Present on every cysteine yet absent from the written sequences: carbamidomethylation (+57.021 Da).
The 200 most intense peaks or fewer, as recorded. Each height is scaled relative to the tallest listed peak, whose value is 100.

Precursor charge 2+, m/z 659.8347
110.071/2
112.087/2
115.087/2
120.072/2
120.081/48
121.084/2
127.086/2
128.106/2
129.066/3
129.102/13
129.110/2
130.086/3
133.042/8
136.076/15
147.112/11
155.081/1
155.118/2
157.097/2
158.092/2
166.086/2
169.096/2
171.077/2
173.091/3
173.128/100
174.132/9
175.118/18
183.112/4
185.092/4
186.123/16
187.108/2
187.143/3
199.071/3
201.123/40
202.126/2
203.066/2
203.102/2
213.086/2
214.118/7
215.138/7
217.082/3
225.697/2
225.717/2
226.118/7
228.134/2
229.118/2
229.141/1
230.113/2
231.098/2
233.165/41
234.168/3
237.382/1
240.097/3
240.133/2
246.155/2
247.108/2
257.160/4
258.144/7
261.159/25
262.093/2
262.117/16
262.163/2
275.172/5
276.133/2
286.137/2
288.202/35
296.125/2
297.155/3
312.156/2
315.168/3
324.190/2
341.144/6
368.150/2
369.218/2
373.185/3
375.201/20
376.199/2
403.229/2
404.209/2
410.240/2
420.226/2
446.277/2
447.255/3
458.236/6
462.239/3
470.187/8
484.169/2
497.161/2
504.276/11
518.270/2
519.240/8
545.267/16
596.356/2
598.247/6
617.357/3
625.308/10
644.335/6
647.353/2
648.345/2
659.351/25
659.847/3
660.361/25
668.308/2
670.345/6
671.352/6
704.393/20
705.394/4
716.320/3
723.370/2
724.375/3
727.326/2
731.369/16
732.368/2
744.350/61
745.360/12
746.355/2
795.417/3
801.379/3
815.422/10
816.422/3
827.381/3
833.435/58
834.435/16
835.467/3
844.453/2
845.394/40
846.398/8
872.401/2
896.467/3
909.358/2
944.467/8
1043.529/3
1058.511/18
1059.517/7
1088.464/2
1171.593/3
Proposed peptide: LFNVTPQDEQK
Confidence: near certain, 99%
Not ruled out: nothing close
Mods: none; Elemental formula: C58H91N15O20; Mass error: -1.2 ppm; Share of listed intensity explained: 35%; Backbone bonds with an ion: 8 of 10; Protein: ICOS ligand (ICOSLG, O75144); Residues: 100-110; Species: Homo sapiens
Ion assignments: y1 (147.112); y2 (275.172); y3 (404.209); y4 (519.240); y6 (744.350); y7 (845.394); y8 (944.467); y9 (1058.511); b2 (261.159); b3 (375.201); y1-H2O (129.102); y1-NH3 (130.086); y2-H2O (257.160); y2-NH3 (258.144); y6-NH3 (727.326); y7-H2O (827.381); a2 (233.165); int PQD (341.144); int PQDE (470.187); int PQDEQ (598.247); immonium F (120.081); immonium F iso1 (121.084); a2 iso1 (234.168); b2 iso1 (262.163); y6 iso1 (745.360); y7 iso1 (846.398); y9 iso1 (1059.517)

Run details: The sample was prepared from Homo sapiens. Sample details: material: urine; clinical group: healthy; extract: protein fraction (ultrafiltration retentate, digested); fraction: fraction 3-5; method: LC-MS/MS, Q Exactive. Precursors were fragmented using HCD.